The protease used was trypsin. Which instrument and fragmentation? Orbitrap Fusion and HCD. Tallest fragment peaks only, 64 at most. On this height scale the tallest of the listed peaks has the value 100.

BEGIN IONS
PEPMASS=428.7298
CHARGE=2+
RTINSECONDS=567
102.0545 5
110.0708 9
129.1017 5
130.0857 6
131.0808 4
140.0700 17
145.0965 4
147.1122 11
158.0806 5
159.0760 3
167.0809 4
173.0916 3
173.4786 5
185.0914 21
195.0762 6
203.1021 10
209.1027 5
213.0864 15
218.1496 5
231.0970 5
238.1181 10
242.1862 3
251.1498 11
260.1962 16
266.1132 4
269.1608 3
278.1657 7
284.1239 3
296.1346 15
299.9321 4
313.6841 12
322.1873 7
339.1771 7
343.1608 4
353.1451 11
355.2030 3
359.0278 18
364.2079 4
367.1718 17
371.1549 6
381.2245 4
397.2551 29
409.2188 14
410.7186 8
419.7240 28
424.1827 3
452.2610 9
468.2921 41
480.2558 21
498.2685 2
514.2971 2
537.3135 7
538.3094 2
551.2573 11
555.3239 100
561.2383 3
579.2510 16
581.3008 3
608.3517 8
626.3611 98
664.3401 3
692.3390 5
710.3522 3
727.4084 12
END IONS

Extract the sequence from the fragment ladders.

Converting the precursor at m/z 428.7298 (2+) to neutral mass gives 855.445 Da.

With water plus a proton (19.018) as the starting point, the y ladder from the C-terminus reads:
y1 147.1122: +128.0944 = K
y2 260.1962: +113.0840 = L/I
y3 397.2551: +137.0589 = H
y4 468.2921: +71.0370 = A
y5 555.3239: +87.0318 = S
y6 626.3611: +71.0372 = A
y7 727.4084: +101.0473 = T
End of the y ladder to MH+: 129.04 = E

With a proton (1.007) as the starting point, the b ladder from the N-terminus reads:
b2 231.0970: +230.0897 = a gap that fits E + T, or M + V (order open)
b ion 710.3522: +479.2552 = a gap that this step does not resolve
Whole peptide (MH+, less water) minus the last b ion: 128.09 = K

The peptide comes out as ETASAHLK, calculated mass 855.445 Da. Telling L from I takes more than these masses.

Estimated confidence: confident
Interpreted peaks: y1 (147.1122) | y2 (260.1962) | y3 (397.2551) | y4 (468.2921) | y5 (555.3239) | y5^2 (278.1657) | y6 (626.3611) | y6^2 (313.6841) | y7 (727.4084) | y7^2 (364.2079) | b2 (231.0970) | b7 (710.3522) | y1-H2O (129.1017) | y1-NH3 (130.0857) | y2-H2O (242.1862) | y5-H2O (537.3135) | y5-H2O^2 (269.1608) | y6-H2O (608.3517) | y7-H2O^2 (355.2030) | b2-H2O (213.0864) | b3-H2O (284.1239) | b4-H2O (371.1549) | b6-H2O (579.2510) | b7-H2O (692.3390) | a1 (102.0545) | a2 (203.1021) | p-H2O^2 (419.7240) | int AS-CO (131.0808) | int TA-CO (145.0965) | int AS (159.0760) | int TA (173.0916) | int AH (209.1027) | int HL (251.1498) | int SAH (296.1346) | int AHL (322.1873) | int ASAH (367.1718) | int SAHL (409.2188) | immonium H (110.0708)